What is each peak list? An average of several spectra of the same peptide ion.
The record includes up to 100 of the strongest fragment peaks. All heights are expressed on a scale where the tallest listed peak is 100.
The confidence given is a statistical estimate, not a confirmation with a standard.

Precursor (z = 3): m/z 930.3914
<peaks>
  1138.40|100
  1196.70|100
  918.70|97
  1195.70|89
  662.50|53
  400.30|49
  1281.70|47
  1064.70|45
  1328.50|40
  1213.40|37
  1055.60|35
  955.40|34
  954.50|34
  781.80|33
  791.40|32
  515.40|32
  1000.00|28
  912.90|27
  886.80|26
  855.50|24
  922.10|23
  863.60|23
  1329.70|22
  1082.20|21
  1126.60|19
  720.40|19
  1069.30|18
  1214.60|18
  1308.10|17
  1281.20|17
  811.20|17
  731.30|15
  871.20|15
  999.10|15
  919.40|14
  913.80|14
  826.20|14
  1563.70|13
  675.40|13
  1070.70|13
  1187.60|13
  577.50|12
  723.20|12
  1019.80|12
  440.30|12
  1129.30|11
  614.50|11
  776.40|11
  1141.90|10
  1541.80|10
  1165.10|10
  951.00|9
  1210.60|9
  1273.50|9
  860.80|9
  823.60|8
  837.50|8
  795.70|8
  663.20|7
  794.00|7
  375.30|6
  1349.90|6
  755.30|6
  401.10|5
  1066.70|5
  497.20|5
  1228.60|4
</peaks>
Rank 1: LNPDSHSPSEYSFDSGDYEFDPQR
ID confidence: high, 99%
PTMs: none
Elemental formula: C121H165N31O46
Calculated monoisotopic mass: 2788.1525 Da
Taxon: Schizosaccharomyces pombe
Peak annotations: y3 (400.30); y3 isotope (401.10); b4 (440.30); y4-H2O (497.20); y4 (515.40); b11(2+) (614.50); y5 (662.50); b13(2+) (731.30); y19(3+) (755.30); y13(2+) (781.80); y6 (791.40); b15-H2O(2+) (823.60); b16(2+) (860.80); y14(2+) (863.60); b17(2+) (918.70); y7 (954.50); b18(2+) (1000.00); y17(2+) (1019.80); b19-H2O(2+) (1055.60); b19(2+) or b10 (1064.70); y8 (1069.30); y9 (1126.60); b20-H2O(2+) (1129.30); b20(2+) (1138.40); b21(2+) (1195.70); b11-NH3 (1210.60); y10 (1213.40); y10 isotope (1214.60); y22(2+) (1281.70); b23(2+) (1308.10); y11 (1328.50); y11 isotope (1329.70)

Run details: Sample source (organism): Schizosaccharomyces pombe. Fragmentation | CID. MS2 resolution: low (0.5 m/z tolerance).